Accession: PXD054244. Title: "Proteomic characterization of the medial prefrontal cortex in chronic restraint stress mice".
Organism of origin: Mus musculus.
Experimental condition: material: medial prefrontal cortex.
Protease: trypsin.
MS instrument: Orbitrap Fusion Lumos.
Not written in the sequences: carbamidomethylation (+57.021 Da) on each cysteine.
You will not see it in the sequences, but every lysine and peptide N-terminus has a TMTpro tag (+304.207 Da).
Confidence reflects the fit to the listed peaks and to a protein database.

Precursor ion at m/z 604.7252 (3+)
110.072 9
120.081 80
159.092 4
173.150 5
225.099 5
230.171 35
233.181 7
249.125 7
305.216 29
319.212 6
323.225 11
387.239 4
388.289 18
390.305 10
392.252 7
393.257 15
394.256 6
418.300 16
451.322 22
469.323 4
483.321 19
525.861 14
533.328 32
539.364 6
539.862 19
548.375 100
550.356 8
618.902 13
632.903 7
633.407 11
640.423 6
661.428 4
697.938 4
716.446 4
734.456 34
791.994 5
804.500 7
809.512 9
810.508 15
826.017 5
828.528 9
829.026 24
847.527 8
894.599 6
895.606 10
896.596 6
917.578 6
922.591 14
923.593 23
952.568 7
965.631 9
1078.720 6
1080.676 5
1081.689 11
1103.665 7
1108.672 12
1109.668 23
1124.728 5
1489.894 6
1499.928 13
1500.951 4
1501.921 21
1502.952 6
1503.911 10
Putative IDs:
* IDKIWPK [0.50]
* LDKIWPK [0.50]
Precursor neutral mass: 1811.154 Da
Peak assignments (top candidate):
451.32,y1 +K
548.38,y2 +P
734.46,y3 +W
640.42,y5^2 +KI
697.94,y6^2 +D
418.30,b1 +I
533.33,b2 +D
965.63,b3 +K
483.32,b3^2
1078.72,b4 +I
539.86,b4^2
632.90,b5^2 +W
716.45,y3-H2O
390.31,a1
661.43,DKI internal
159.09,imm(W)
305.22,tag ion